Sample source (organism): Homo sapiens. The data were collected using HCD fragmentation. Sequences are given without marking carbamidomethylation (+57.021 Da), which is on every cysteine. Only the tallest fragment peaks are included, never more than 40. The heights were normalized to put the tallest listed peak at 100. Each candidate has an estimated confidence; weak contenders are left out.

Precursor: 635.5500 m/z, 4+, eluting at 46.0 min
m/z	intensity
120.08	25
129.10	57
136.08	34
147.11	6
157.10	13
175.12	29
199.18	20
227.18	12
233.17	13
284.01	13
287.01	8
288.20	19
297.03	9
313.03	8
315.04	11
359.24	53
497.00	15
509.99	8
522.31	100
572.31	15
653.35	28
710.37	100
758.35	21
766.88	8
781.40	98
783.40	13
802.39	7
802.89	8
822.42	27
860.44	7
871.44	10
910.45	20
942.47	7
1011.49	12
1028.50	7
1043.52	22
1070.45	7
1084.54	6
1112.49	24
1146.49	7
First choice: [+42.0106]-ELMPGASGAEVKGVCTEAGMYALR
Probability: 90%
Calculated mass: 2538.1917 Da
Matched intensity: 62%
Cleavages seen: 9 of 23
Source protein: 26S proteasome regulatory subunit 8 (PSMC5, P62195)
Residues: 349-372
Peak labels:
- y1, 175.12
- y2, 288.20
- y3, 359.24
- y4, 522.31
- y5, 653.35
- y6, 710.37
- y7, 781.40
- y8, 910.45
- y9, 1011.49
- internal GV-CO, 129.10
- internal GV, 157.10
- Imm-Y, 136.08